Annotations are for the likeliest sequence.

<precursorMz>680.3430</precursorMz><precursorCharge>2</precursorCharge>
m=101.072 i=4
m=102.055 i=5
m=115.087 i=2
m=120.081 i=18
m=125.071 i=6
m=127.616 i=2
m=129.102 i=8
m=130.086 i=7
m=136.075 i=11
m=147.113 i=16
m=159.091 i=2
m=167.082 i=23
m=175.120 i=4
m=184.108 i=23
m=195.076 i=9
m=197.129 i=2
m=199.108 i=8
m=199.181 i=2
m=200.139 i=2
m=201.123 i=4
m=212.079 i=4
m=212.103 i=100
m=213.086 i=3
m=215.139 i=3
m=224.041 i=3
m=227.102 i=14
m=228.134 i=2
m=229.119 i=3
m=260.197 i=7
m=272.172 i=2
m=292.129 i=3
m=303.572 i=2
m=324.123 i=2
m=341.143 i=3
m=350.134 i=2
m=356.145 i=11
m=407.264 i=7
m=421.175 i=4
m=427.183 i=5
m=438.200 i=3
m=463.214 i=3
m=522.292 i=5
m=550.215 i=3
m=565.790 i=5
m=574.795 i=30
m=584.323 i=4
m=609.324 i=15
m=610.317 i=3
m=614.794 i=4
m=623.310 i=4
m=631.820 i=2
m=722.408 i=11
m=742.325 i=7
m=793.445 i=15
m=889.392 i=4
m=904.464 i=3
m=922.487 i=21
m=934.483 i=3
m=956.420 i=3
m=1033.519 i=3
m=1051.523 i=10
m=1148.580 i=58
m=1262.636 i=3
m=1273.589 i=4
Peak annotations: y1 147.113 | y2 260.197 | y3 407.264 | y4 522.292 | y5 609.324 | y6 722.408 | y7 793.445 | y8 922.487 | y9 1051.523 | y10 1148.580 | y10^2 574.795 | y11 1262.636 | y11^2 631.820 | b2 212.103 | b4 438.200 | y1-18 129.102 | y1-17 130.086 | y9-18 1033.519 | y10-18^2 565.790 | b2-17 195.076 | b3-17 292.129 | b4-17 421.175 | b5-17 550.215 | a2 184.108 | internal PE-28 199.108 | internal LS 201.123 | internal PE 227.102 | internal NPE 341.143 | internal SDF 350.134 | internal PEE 356.145 | internal PEEA 427.183 | Imm-E 102.055 | Imm-F 120.081
Candidates, best first:
1. PNPEEALSDFLK (99%)
PTMs: none
Elemental formula: C61H94N14O21
Monoisotopic mass: 1358.6718 Da
Intensity explained: 78%
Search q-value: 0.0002
Taxon: Bos taurus
Precursor neutral mass: 1358.671 Da
Order taken from the database: none

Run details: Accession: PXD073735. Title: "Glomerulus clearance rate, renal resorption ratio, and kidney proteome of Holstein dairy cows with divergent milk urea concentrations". The sample was sourced from Bos taurus. Sample details: strain: German Holstein; material: kidney cortex and medulla; medium: total mixed ration, 15% crude protein. Digestion was done with trypsin. The measurements were made on Q Exactive HF.